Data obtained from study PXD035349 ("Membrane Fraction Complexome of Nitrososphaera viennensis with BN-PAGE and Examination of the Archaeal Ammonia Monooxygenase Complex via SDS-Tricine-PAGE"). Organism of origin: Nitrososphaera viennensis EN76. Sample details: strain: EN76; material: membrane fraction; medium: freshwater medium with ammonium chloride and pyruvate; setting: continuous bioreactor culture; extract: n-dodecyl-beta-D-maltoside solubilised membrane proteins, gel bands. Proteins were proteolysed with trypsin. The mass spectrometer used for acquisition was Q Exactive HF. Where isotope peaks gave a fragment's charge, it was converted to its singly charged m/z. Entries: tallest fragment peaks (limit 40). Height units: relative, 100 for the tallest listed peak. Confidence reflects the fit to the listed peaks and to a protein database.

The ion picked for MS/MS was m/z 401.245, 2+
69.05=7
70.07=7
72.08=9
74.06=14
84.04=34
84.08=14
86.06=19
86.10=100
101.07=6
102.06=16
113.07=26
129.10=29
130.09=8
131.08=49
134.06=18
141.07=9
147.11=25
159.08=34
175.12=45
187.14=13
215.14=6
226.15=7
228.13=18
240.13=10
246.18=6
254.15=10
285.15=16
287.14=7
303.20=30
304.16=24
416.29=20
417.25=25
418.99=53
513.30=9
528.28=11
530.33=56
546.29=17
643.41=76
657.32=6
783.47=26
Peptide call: GTLNIGVK (confidence 99%)
PTMs: none
Chemical formula: C35H64N10O11
Theoretical neutral mass: 800.4756 Da
Bond coverage: 6 of 7
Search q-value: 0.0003
Protein: Peptide/opine/nickel ABC uptake transporter, substrate-binding protein (NVIE_016160, A0A060HK31)
Residues: 396-403
Taxon: Nitrososphaera viennensis
Measured neutral mass: 800.475 Da
Peak annotations: 147.11: y1, 246.18: y2, 303.20: y3, 416.29: y4, 530.33: y5, 643.41: y6, 159.08: b2, 129.10: y1-H2O, 130.09: y1-NH3, 513.30: y5-NH3, 141.07: b2-H2O, 254.15: b3-H2O, 131.08: a2, 187.14: int(TL-CO), 215.14: int(TL), 228.13: int(LN), 72.08: V immonium, 74.06: T immonium, 84.08: K-NH3 immonium, 86.10: L/I immonium